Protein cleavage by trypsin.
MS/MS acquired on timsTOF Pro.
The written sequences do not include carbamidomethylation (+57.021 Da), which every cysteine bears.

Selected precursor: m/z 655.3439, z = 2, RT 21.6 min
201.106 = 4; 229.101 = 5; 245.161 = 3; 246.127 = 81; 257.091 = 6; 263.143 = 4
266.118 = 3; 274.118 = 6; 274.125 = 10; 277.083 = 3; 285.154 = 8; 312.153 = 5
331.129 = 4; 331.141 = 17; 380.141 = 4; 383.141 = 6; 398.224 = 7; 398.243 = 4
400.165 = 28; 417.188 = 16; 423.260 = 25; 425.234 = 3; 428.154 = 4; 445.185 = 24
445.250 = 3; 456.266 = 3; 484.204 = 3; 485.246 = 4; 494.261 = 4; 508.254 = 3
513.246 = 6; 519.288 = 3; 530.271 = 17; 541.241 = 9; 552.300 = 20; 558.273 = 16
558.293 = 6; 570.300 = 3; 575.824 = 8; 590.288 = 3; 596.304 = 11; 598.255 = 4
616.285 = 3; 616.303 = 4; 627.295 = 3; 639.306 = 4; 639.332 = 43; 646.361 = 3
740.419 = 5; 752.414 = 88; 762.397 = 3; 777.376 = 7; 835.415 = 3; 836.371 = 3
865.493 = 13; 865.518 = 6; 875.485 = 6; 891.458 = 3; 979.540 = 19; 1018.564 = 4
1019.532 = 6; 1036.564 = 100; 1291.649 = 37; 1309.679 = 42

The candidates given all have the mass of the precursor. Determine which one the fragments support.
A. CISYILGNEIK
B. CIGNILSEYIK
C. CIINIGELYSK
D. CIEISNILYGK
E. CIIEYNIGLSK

Candidate B: CIGNILSEYIK.

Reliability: high, 99%
Peak annotations:
1036.564: y9
752.414: y6
246.127: a2
639.332: y5
1309.679: parent
423.260: y3
445.185: b4
552.300: y4
979.540: y8
331.141: b3
530.271: a5
558.273: b5
417.188: a4
865.493: y7
274.125: b2
541.241: b5-NH3
285.154: int IGN
1019.532: y9-NH3
380.141: int SEY
428.154: b4-NH3
1018.564: y9-H2O